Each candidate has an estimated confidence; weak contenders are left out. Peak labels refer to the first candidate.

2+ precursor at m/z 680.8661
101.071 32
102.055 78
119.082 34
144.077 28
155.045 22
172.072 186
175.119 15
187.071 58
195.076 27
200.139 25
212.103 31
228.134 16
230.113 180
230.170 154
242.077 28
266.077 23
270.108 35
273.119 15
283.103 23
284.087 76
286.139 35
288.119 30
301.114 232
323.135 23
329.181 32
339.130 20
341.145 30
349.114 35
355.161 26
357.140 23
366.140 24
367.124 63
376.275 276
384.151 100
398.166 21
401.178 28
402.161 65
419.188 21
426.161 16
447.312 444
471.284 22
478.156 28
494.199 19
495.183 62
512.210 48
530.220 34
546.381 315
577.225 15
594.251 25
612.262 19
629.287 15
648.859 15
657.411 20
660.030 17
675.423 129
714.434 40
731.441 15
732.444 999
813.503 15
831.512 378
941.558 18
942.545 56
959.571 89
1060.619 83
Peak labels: 376.275 y1 +K[+229.1629], 447.312 y2 +A, 546.381 y3 +V, 675.423 y4 +E, 732.444 y5 +G, 831.512 y6 +V, 959.571 y7 +Q, 1060.619 y8 +T, 172.072 b2 +NG, 301.114 b3 +E, 402.161 b4 +T, 530.220 b5 +Q, 629.287 b6 +V, 657.411 y4-H2O, 714.434 y5-H2O, 813.503 y6-H2O, 941.558 y7-H2O, 942.545 y7-NH3, 471.284 y7-H2O++, 155.045 b2-NH3, 283.103 b3-H2O, 284.087 b3-NH3, 384.151 b4-H2O, 512.210 b5-H2O, 612.262 b6-NH3, 144.077 a2, 273.119 a3, 187.071 internal-GE, 200.139 internal-QV-CO, 212.103 internal-TQ-H2O, 228.134 internal-QV, 230.113 internal-TQ, 270.108 internal-GET-H2O, 286.139 internal-VGE, 288.119 internal-GET, 329.181 internal-TQV, 101.071 Q immonium, 102.055 E immonium, 230.170 tag ion
Suggested sequence: NGETQVGEVAK[+229.1629] 99%
Mods: a TMT 6/10/11-plex tag on K11
Formula: C54[13C]4H98N15[15N]O21
Observed mass: 1359.718 Da
Stretches of unproven order: N1-G2

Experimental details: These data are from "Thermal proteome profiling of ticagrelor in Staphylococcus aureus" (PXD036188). Species sampled: Staphylococcus aureus. Experimental condition: tmt mix: ticagrelor doses and temperatures (2D thermal proteome profiling). For digestion, trypsin was used. MS instrument: Q Exactive.